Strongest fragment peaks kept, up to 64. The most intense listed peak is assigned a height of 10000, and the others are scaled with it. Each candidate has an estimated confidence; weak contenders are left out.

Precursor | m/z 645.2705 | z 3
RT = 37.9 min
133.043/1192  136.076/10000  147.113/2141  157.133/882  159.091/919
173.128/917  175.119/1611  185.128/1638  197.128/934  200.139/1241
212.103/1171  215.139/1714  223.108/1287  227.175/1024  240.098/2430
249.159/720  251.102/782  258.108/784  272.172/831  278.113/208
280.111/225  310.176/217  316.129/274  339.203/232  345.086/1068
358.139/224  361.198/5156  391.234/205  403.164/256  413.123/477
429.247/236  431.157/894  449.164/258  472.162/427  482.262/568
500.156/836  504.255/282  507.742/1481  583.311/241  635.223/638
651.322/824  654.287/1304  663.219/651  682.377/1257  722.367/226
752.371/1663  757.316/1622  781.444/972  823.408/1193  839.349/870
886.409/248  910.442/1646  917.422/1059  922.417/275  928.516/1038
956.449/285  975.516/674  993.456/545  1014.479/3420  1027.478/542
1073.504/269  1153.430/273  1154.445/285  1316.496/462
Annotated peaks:
133.043  immonium C(cam)
136.076  immonium Y
159.091  immonium W
175.119  y1
223.108  YS-CO internal
240.098  b2-H2O
251.102  YS internal
258.108  b2
361.198  y2
403.164  b3-H2O
413.123  C[Carbamidomethyl]DH internal
500.156  SC[Carbamidomethyl]DH internal
507.742  y8²⁺
654.287  PPASWD internal
757.316  y12²⁺
917.422  y7
1014.479  y8
Best match: EQYSC[Carbamidomethyl]DHPPASWDWR
ID confidence: 90%
Mods: carbamidomethylation on C5
Molecular formula: C85H112N24O27S
Calculated monoisotopic mass: 1932.7849 Da
Mass error: +2.4 ppm
Cleavages seen: 6 of 14
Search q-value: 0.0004
Precursor neutral mass: 1932.790 Da
Residues whose order the peaks leave open: E1-Q2, S4-H7, P9-D13

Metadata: Proteolytic enzyme: trypsin. MS used: Q Exactive HF.